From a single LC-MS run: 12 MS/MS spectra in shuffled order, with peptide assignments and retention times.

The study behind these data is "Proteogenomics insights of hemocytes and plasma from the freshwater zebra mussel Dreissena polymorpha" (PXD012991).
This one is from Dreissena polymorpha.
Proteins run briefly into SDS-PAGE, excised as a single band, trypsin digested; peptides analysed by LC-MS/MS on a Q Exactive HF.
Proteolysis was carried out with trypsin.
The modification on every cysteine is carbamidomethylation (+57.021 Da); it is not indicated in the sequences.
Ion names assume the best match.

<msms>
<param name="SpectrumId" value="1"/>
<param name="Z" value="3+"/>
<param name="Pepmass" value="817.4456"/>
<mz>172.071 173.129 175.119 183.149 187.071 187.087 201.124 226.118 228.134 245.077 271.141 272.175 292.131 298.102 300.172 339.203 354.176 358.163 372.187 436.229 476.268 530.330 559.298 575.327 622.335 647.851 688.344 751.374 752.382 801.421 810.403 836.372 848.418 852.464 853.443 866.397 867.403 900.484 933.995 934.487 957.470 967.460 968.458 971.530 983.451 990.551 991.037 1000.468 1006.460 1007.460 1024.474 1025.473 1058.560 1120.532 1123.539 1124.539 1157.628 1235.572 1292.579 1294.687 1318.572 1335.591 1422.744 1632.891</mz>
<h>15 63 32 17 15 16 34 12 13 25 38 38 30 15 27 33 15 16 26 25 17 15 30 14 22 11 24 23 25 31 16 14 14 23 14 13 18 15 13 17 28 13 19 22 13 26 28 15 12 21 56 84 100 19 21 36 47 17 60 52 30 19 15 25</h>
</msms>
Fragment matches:
- y1, 175.119
- y6, 559.298
- y7, 688.344
- y8, 801.421
- y9, 900.484
- y10, 971.530
- y11, 1058.560
- y12, 1157.628
- y13, 1294.687
- y13++, 647.851
- y14, 1422.744
- y16, 1632.891
- y17++, 852.464
- y18++, 933.995
- b2, 201.124
- b4, 372.187
- b4-H2O, 354.176
- a2, 173.129
- internal-NGV, 271.141
- internal-PLQ, 339.203
- internal-PLQHV, 575.327
Peptide call: SINGVLYAPLQHVSAVLEGGAAQR
Confidence: high
Probably mixed in: EADELFAAGEYQVGTDESVFNR, 3+, precursor 816.37. Ions: y3 436.229, y5 622.335, y6 751.374, y7 866.397, y9 1024.474, y10 1123.539
Recorded at 79.1 min

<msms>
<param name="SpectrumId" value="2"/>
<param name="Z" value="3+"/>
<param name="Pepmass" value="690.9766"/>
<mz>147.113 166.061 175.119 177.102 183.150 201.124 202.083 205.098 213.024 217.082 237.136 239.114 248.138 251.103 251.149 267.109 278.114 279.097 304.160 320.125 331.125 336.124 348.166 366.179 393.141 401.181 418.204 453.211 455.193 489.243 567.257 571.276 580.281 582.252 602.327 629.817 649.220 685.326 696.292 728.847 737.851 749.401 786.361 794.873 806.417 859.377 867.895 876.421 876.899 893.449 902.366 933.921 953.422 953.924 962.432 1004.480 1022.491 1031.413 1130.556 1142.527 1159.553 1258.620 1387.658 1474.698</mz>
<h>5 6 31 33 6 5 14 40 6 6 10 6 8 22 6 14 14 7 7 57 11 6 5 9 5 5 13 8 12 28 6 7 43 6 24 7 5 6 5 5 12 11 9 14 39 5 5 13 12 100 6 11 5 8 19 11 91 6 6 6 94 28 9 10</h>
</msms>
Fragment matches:
- y1, 175.119
- y2, 304.160
- y3, 418.204
- y4, 489.243
- y5, 602.327
- y6, 749.401
- y7, 806.417
- y8, 893.449
- y9, 1022.491
- y10, 1159.553
- y10++, 580.281
- y11, 1258.620
- y11++, 629.817
- y12, 1387.658
- y13, 1474.698
- y13++, 737.851
- y14++, 794.873
- y16++, 933.921
- y17++, 962.432
- b2, 205.098
- b3, 320.125
- y3-NH3, 401.181
- y8-NH3, 876.421
- y9-H2O, 1004.480
- y10-NH3, 1142.527
- y10-H2O++, 571.276
- y12-H2O++, 685.326
- y13-H2O++, 728.847
- y14-NH3++, 786.361
- y15-NH3++, 867.895
- y17-H2O++, 953.422
- y17-NH3++, 953.924
- a2, 177.102
- internal-NS, 202.083
- internal-SE, 217.082
- internal-VH, 237.136
- internal-HE-CO, 239.114
- internal-DY-CO, 251.103
- internal-HE, 267.109
- internal-YN, 278.114
- internal-DY, 279.097
- internal-NSE, 331.125
- internal-EVH-H2O, 348.166
- internal-EVH, 366.179
- internal-DYN, 393.141
- internal-SEVH, 453.211
Peptide call: FGDYNSEVHESGFLANER
Confidence: high
Recorded at 52.6 min

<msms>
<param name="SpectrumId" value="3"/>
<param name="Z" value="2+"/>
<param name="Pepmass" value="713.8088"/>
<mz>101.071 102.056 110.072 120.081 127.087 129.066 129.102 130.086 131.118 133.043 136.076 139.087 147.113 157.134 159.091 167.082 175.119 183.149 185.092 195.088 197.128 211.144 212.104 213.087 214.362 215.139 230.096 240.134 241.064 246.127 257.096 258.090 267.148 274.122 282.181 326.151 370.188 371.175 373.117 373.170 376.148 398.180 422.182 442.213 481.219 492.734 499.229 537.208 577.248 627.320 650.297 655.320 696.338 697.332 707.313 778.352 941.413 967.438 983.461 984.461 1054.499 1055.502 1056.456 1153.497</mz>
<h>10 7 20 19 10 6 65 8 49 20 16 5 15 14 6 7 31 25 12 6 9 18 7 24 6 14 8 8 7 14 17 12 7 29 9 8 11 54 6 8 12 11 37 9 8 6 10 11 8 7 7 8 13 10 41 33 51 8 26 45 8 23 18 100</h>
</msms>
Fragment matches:
- y1, 175.119
- y3, 422.182
- y4, 537.208
- y5, 650.297
- y6, 707.313
- y7, 778.352
- y8, 941.413
- y10, 1153.497
- y10++, 577.248
- b2, 274.122
- b3, 371.175
- a2, 246.127
- internal-CPD, 373.117
- internal-GIDS, 373.170
- internal-PDY, 376.148
- imm C(cam), 133.043
- imm Y, 136.076
Peptide call: ICPDYAGIDSCR
Confidence: high
Recorded at 43.9 min

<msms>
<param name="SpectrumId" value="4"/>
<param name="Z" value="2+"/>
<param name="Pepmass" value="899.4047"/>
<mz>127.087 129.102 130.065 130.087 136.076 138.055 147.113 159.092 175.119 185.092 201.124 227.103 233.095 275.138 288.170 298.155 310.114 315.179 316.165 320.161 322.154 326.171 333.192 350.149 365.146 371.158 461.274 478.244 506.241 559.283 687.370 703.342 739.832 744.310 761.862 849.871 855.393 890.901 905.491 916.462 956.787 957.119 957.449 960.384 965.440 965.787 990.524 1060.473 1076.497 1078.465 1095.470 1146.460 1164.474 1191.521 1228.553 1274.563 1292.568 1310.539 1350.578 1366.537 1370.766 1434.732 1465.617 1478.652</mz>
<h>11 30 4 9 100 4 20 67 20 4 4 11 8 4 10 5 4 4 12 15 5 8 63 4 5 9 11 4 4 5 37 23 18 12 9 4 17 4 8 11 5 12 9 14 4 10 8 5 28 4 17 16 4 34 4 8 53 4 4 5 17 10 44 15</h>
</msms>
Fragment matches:
- y1, 147.113
- y2, 333.192
- y6, 703.342
- y8, 916.462
- y9, 1076.497
- y10, 1191.521
- y11, 1292.568
- y12, 1478.652
- y12++, 739.832
- y14++, 849.871
- b3, 320.161
- b4, 506.241
- b9, 1095.470
- b12, 1350.578
- b13, 1465.617
- y1-NH3, 130.087
- y2-NH3, 316.165
- y11-H2O, 1274.563
- a2, 129.102
- a4, 478.244
- parent-NH3++, 890.901
- internal-YW-CO, 322.154
- internal-YW, 350.149
- internal-PGTD, 371.158
- imm Y, 136.076
- imm W, 159.092
Peptide call: VGYWTDCGRPGTDWK
Confidence: high
Recorded at 49.8 min

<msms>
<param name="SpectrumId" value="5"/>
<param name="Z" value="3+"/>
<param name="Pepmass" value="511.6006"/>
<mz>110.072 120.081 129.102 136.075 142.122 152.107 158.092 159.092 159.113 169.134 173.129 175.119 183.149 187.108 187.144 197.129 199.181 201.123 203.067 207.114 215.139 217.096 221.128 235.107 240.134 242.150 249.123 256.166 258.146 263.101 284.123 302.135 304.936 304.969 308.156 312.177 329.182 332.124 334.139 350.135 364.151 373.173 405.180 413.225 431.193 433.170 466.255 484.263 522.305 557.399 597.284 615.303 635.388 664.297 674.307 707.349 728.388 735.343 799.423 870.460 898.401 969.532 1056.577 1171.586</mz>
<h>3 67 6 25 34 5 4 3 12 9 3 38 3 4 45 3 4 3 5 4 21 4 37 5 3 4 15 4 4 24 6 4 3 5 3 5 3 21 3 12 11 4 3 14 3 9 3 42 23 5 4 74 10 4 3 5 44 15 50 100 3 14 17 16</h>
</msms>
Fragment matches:
- y1, 175.119
- y2, 312.177
- y3, 413.225
- y3++, 207.114
- y4, 484.263
- y5, 615.303
- y5++, 308.156
- y6, 728.388
- y7, 799.423
- y8, 870.460
- y9, 969.532
- y11, 1171.586
- b2, 215.139
- y1-NH3, 158.092
- y4-H2O, 466.255
- b2-H2O, 197.129
- a2, 187.144
- internal-SV-CO, 159.113
- internal-SV, 187.108
- internal-DS, 203.067
- internal-TF-CO, 221.128
- internal-FD-CO, 235.107
- internal-SVA-H2O, 240.134
- internal-VAA, 242.150
- internal-TF, 249.123
- internal-AAI, 256.166
- internal-SVA, 258.146
- internal-FD, 263.101
- internal-DSV-H2O, 284.123
- internal-DSV, 302.135
- internal-SVAA, 329.182
- internal-FDS-H2O, 332.124
- internal-FDS, 350.135
- internal-TFD, 364.151
- internal-DSVA, 373.173
- imm H, 110.072
- imm F, 120.081
Peptide call: ITFDSVAAIMATHR
Confidence: high
Recorded at 71.6 min

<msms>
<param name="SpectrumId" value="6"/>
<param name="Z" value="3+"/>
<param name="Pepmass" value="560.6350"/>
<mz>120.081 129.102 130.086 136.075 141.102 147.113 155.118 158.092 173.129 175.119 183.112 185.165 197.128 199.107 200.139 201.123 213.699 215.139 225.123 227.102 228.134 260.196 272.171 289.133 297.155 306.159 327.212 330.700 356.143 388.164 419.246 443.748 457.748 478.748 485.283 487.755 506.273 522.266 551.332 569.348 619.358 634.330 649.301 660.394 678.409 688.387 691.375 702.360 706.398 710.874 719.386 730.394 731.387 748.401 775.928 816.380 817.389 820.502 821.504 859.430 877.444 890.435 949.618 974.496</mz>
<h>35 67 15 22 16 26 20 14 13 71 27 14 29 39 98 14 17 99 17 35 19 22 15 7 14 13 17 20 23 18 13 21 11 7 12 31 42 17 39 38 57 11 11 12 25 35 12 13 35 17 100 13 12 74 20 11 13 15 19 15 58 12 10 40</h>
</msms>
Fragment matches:
- y1, 175.119
- y2, 306.159
- y3, 419.246
- y4, 506.273
- y5, 619.358
- y6, 748.401
- y7, 877.444
- y8, 974.496
- y8++, 487.755
- y10++, 634.330
- y12++, 719.386
- y13++, 775.928
- b6, 706.398
- y1-NH3, 158.092
- y2-NH3, 289.133
- y6-H2O, 730.394
- y7-H2O, 859.430
- y8-H2O++, 478.748
- y12-NH3++, 710.874
- b2-H2O, 225.123
- b5-H2O, 551.332
- b6-H2O, 688.387
- b8-H2O++, 457.748
- b9-H2O++, 522.266
- a2, 215.139
- internal-LS-CO, 173.129
- internal-LS-H2O, 183.112
- internal-PE-CO, 199.107
- internal-LS, 201.123
- internal-PE, 227.102
- internal-GIR, 327.212
- internal-PEE, 356.143
Peptide call: ELGIRHPEELSLMR
Confidence: high
Recorded at 50.3 min

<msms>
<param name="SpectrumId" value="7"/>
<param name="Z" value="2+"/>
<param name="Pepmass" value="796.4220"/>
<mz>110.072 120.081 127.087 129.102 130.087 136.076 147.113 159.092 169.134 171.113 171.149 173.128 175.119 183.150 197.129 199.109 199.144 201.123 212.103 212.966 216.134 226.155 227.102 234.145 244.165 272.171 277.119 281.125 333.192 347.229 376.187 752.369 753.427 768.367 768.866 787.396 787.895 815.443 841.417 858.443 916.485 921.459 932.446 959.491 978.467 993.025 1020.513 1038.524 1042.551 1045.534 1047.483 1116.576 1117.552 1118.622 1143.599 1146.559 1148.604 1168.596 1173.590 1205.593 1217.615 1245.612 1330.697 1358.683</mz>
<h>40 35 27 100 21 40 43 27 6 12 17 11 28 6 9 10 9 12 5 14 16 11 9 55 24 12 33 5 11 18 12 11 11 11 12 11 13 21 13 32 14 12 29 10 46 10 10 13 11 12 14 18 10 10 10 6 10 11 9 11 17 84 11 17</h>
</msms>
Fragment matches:
- y1, 147.113
- y2, 234.145
- y3, 347.229
- b2, 199.144
- b8, 932.446
- b9, 1045.534
- b10, 1116.576
- b11, 1245.612
- b12, 1358.683
- y1-H2O, 129.102
- y1-NH3, 130.087
- y2-H2O, 216.134
- a2, 171.149
- a11, 1217.615
- a12, 1330.697
- imm F, 120.081
Peptide call: VVDEFRADLAEISK
Confidence: high
Recorded at 61.2 min

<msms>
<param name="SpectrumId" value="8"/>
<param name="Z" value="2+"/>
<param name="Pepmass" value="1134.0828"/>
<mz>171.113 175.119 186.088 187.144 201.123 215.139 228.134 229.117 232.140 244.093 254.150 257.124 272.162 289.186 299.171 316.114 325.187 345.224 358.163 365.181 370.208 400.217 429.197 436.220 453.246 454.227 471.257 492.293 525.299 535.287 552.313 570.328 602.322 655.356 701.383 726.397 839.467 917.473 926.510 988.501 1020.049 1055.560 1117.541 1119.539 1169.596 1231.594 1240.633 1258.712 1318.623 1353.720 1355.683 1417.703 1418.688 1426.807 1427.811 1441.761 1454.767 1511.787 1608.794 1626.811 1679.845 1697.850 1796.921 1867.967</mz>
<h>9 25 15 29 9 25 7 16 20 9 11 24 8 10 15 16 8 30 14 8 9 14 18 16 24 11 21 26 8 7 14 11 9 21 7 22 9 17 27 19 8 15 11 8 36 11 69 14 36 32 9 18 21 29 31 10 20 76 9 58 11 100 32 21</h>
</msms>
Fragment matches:
- y1, 175.119
- y2, 232.140
- y3, 345.224
- y4, 492.293
- y5, 655.356
- y6, 726.397
- y8, 926.510
- y9, 1055.560
- y10, 1169.596
- y11, 1240.633
- y12, 1353.720
- y13, 1454.767
- y14, 1511.787
- y15, 1626.811
- y16, 1697.850
- y17, 1796.921
- y18, 1867.967
- b2, 215.139
- b3, 272.162
- b4, 400.217
- b5, 471.257
- b6, 570.328
- y15-H2O, 1608.794
- y16-H2O, 1679.845
- b3-H2O, 254.150
- b5-H2O, 453.246
- b5-NH3, 454.227
- b6-H2O, 552.313
- a2, 187.144
- internal-LG, 171.113
- internal-GQ, 186.088
- internal-SL, 201.123
- internal-NE, 244.093
- internal-GQA, 257.124
- internal-LGQ, 299.171
- internal-LGQA, 370.208
Peptide call: TLGQAVADGTIANESLAYFLGR
Confidence: high
Recorded at 84.6 min

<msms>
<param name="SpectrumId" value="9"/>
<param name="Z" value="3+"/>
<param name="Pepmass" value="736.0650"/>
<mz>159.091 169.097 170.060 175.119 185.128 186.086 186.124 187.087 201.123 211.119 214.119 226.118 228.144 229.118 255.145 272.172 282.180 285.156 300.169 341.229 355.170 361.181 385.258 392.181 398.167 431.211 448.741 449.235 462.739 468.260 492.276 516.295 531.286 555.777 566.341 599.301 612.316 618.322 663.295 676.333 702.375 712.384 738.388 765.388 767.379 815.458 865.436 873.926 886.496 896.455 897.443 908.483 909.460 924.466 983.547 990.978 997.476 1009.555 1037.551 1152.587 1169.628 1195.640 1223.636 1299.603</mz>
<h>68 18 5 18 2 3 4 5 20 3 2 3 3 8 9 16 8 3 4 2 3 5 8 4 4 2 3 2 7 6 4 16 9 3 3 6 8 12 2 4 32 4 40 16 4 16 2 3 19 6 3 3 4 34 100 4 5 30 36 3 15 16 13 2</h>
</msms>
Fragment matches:
- y1, 175.119
- y2, 272.172
- y3, 385.258
- y4, 516.295
- y5, 702.375
- y6, 815.458
- y7, 886.496
- y8, 983.547
- y8++, 492.276
- y9, 1169.628
- y17+++, 712.384
- b2, 228.144
- b3, 341.229
- b5, 566.341
- b7, 738.388
- b8, 924.466
- b8++, 462.739
- b9, 1037.551
- b10, 1223.636
- b10++, 612.316
- y2-NH3, 255.145
- b2-NH3, 211.119
- b7-NH3++, 361.181
- a9, 1009.555
- a10, 1195.640
- internal-PA, 169.097
- internal-AI, 185.128
- internal-QG, 186.086
- internal-PQ, 226.118
- internal-PAI, 282.180
- internal-WI, 300.169
- internal-PQGD, 398.167
- internal-IWM, 431.211
- internal-IWPA, 468.260
- internal-PAIWM, 599.301
- imm W, 159.091
Peptide call: ARIPQGDWIWPAIWMLPR
Confidence: high
Recorded at 85.9 min

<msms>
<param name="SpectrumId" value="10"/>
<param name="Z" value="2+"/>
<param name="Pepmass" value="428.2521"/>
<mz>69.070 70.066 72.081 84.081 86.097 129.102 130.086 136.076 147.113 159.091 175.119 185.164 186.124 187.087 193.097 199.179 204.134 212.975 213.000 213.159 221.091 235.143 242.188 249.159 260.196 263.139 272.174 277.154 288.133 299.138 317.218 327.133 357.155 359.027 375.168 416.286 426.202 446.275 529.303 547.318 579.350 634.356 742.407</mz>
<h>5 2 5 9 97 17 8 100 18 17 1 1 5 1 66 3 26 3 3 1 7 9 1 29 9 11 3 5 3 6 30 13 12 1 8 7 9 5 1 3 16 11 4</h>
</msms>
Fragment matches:
- y1, 147.113
- y2, 204.134
- y3, 317.218
- y4, 416.286
- y5, 579.350
- y6, 742.407
- b2, 277.154
- y1-H2O, 129.102
- y1-NH3, 130.086
- y2-H2O, 186.124
- b5-H2O, 634.356
- a2, 249.159
- internal-VI-CO, 185.164
- internal-VI, 213.159
- internal-YV-CO, 235.143
- internal-YV, 263.139
- internal-YY-CO, 299.138
- internal-YY, 327.133
- internal-YYV, 426.202
- imm V, 72.081
- imm K-NH3, 84.081
- imm L/I, 86.097
- imm Y, 136.076
Peptide call: IYYVIGK
Confidence: high
Recorded at 47.5 min

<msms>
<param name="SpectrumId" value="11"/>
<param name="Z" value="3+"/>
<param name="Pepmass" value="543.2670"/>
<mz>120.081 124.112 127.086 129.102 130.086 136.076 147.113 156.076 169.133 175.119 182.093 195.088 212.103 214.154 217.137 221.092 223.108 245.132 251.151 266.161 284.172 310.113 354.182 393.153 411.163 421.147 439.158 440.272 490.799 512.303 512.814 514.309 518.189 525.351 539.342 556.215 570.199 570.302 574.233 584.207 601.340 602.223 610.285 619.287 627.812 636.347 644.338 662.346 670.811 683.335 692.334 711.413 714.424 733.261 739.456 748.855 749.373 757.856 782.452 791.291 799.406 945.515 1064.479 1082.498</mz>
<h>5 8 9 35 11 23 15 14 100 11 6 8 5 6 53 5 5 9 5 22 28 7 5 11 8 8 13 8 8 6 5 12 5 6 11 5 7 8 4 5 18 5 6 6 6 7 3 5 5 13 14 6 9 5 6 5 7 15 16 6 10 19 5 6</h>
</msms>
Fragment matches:
- y1, 147.113
- y2, 284.172
- y4, 525.351
- y6, 711.413
- y7, 782.452
- y8, 945.515
- y10++, 570.302
- y11++, 627.812
- y12++, 692.334
- y13++, 757.856
- b2, 245.132
- y1-H2O, 129.102
- y1-NH3, 130.086
- y2-H2O, 266.161
- y12-H2O++, 683.335
- y13-H2O++, 748.855
- a2, 217.137
- internal-DGH, 310.113
- internal-EDGH, 439.158
- imm Y, 136.076
Peptide call: LMEDGHYAADKIHK
Confidence: high
Recorded at 24.1 min

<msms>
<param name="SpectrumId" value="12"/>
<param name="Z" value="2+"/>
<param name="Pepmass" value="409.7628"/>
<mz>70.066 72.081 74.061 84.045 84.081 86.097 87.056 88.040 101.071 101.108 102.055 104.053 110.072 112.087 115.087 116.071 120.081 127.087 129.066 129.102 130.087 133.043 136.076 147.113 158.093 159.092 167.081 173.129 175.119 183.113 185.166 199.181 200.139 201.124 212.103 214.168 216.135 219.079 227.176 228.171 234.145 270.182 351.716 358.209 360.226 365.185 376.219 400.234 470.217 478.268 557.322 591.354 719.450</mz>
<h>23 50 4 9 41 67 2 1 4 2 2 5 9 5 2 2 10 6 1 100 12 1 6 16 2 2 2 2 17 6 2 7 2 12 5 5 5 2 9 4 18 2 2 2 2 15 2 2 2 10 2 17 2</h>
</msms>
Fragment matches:
- y1, 147.113
- y2, 234.145
- y3, 365.185
- y4, 478.268
- y5, 591.354
- y6, 719.450
- y6++, 360.226
- b2, 228.171
- y1-H2O, 129.102
- y1-NH3, 130.087
- y2-H2O, 216.135
- y6-NH3++, 351.716
- internal-LL-CO, 199.181
- internal-MS, 219.079
- internal-LL, 227.176
- imm V, 72.081
- imm K-NH3, 84.081
- imm L/I, 86.097
- imm K, 101.108
- imm M, 104.053
Peptide call: VKLLMSK
Confidence: high
Recorded at 29.5 min